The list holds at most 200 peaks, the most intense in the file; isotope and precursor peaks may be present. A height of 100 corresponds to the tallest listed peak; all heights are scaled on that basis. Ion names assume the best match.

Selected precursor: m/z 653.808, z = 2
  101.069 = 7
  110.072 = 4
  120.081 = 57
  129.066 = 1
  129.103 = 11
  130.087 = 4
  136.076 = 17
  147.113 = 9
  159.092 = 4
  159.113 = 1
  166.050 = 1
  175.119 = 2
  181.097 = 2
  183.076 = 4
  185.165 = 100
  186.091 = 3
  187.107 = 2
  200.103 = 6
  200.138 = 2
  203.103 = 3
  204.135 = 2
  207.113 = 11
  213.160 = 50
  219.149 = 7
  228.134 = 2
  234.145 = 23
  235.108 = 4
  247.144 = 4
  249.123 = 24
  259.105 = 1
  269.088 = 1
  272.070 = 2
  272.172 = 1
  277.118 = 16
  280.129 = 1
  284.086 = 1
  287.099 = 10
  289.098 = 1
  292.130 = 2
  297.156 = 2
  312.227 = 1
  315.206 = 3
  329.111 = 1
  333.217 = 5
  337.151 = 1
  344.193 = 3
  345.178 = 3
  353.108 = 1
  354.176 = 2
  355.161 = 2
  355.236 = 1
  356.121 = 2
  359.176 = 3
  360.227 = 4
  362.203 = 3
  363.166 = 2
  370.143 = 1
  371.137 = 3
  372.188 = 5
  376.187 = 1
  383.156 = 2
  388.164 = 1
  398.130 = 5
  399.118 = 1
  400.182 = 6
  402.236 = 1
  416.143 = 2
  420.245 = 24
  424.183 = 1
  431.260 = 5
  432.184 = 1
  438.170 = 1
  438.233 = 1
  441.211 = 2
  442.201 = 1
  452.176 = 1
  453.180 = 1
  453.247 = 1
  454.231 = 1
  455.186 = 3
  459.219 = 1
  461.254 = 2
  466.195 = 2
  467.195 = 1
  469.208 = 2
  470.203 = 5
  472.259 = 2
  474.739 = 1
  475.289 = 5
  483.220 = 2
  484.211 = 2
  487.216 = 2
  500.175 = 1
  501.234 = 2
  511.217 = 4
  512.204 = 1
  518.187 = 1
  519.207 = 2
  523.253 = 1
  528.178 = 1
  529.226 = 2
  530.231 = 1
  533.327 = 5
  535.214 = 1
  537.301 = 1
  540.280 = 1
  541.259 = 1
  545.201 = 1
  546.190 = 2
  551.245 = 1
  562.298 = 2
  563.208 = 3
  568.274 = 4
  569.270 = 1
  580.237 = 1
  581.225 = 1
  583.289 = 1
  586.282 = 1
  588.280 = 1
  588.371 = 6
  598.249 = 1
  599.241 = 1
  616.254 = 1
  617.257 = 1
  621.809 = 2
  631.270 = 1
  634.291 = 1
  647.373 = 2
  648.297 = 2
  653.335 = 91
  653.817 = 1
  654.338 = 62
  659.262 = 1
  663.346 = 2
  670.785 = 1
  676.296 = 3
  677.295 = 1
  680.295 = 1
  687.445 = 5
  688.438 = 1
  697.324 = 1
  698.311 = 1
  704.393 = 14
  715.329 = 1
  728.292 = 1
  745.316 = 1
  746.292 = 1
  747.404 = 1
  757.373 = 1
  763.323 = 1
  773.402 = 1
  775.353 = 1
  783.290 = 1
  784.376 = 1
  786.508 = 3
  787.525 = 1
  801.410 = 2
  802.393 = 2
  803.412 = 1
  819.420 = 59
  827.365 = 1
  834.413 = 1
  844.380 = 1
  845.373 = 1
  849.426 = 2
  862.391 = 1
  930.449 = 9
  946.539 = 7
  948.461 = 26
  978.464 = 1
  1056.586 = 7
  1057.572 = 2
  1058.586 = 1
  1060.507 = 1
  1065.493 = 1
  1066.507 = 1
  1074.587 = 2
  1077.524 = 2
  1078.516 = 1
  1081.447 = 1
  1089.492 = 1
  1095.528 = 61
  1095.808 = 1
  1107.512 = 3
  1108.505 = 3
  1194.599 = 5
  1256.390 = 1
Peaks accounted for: 147.113 is y1 +K, 461.254 is y4 +GAW, 562.298 is y5 +T, 663.346 is y6 +T, 849.426 is y7 +W, 978.464 is y8 +E, 1107.512 is y9 +E, 200.103 is b2 +AQ, 745.316 is b6, 129.103 is y1-H2O, 130.087 is y1-NH3, 1089.492 is y9-H2O, 183.076 is b2-NH3, 728.292 is b6-NH3, 159.092 is immonium W
Best hit: AQEEWTTGAWK
Conf.: 90%
Mods: none; Theoretical neutral mass: 1305.5990 Da; Backbone bonds with an ion: 7 of 10; From protein: Secretory carrier-associated membrane protein 5 (Scamp5, Q9JKD3)
Apparently also in the isolation window: IVFEDGNISVSK, 2+, precursor 654.35. Ions: 213.160 is b2, 234.145 is y2, 360.227 is b3, 420.245 is y4, 533.327 is y5, 647.373 is y6, 704.393 is y7, 819.420 is y8, 948.461 is y9, 1095.528 is y10, 1194.599 is y11

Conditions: The material is from Mus musculus. The study asks whether activity-dependent remodelling of peri-synaptic extracellular matrix carrying CS56 chondroitin sulfate glycoepitopes contributes to synaptic plasticity and memory in mice. CS56 co-immunoprecipitation from synaptosomal and light membrane fractions was analysed by in-gel digestion and LC-MS/MS to identify CS56-carrying or CS56-binding synaptic proteins. The peptides come from proteins digested with trypsin. MS instrument: Q Exactive HF.